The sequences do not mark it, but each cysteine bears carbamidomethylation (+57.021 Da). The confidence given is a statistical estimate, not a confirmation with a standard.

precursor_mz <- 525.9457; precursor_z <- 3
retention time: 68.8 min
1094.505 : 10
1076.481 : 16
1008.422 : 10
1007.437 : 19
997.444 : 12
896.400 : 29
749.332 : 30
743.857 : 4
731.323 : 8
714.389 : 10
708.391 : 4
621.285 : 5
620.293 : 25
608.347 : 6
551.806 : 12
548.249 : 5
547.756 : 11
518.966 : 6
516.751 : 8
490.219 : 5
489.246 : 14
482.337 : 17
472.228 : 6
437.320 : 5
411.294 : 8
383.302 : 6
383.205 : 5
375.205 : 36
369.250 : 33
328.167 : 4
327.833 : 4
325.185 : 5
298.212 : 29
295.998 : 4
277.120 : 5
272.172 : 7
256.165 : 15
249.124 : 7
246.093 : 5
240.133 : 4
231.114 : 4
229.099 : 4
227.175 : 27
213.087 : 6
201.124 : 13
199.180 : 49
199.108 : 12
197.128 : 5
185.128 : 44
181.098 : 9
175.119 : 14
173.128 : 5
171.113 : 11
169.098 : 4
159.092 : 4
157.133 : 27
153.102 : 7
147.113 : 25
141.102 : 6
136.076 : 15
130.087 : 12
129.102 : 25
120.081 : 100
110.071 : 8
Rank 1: ILALAPTFEMNPMK, probability 99%
Calculated mass: 1574.8201 Da
Mass error: -3.0 ppm
Intensity explained: 77%
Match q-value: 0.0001
Precursor neutral mass: 1574.815 Da
Residues whose order the peaks leave open: P12-M13
Fragment annotation:
1094.505 : 10 <y9>
1076.481 : 16 <y9-H2O>
1008.422 : 10 <?>
1007.437 : 19 <?>
997.444 : 12 <y8>
896.400 : 29 <y7>
749.332 : 30 <y6>
743.857 : 4 <?>
731.323 : 8 <y6-H2O>
714.389 : 10 <?>
708.391 : 4 <?>
621.285 : 5 <?>
620.293 : 25 <y5>
608.347 : 6 <?>
551.806 : 12 <?>
548.249 : 5 <?>
547.756 : 11 <y9 2+>
518.966 : 6 <?>
516.751 : 8 <?>
490.219 : 5 <y8-H2O 2+>
489.246 : 14 <y4>
482.337 : 17 <b5>
472.228 : 6 <y4-NH3>
437.320 : 5 <?>
411.294 : 8 <b4>
383.302 : 6 <a4>
383.205 : 5 <?>
375.205 : 36 <y3>
369.250 : 33 <internal LALA>
328.167 : 4 <?>
327.833 : 4 <?>
325.185 : 5 <?>
298.212 : 29 <b3>
295.998 : 4 <?>
277.120 : 5 <internal FE>
272.172 : 7 <?>
256.165 : 15 <internal ALA>
249.124 : 7 <internal TF>
246.093 : 5 <internal MN>
240.133 : 4 <?>
231.114 : 4 <internal TF-H2O>
229.099 : 4 <internal PM>
227.175 : 27 <b2>
213.087 : 6 <?>
201.124 : 13 <?>
199.180 : 49 <a2>
199.108 : 12 <internal PT>
197.128 : 5 <?>
185.128 : 44 <internal LA>
181.098 : 9 <internal PT-H2O>
175.119 : 14 <?>
173.128 : 5 <?>
171.113 : 11 <internal PT-CO>
169.098 : 4 <internal AP>
159.092 : 4 <?>
157.133 : 27 <internal LA-CO>
153.102 : 7 <?>
147.113 : 25 <y1>
141.102 : 6 <internal AP-CO>
136.076 : 15 <?>
130.087 : 12 <y1-NH3>
129.102 : 25 <y1-H2O>
120.081 : 100 <F immonium>
110.071 : 8 <?>

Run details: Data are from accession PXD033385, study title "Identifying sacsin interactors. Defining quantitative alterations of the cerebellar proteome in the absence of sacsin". Species in the dataset: Homo sapiens and Mus musculus. The digestion used trypsin. Fragmentation by HCD.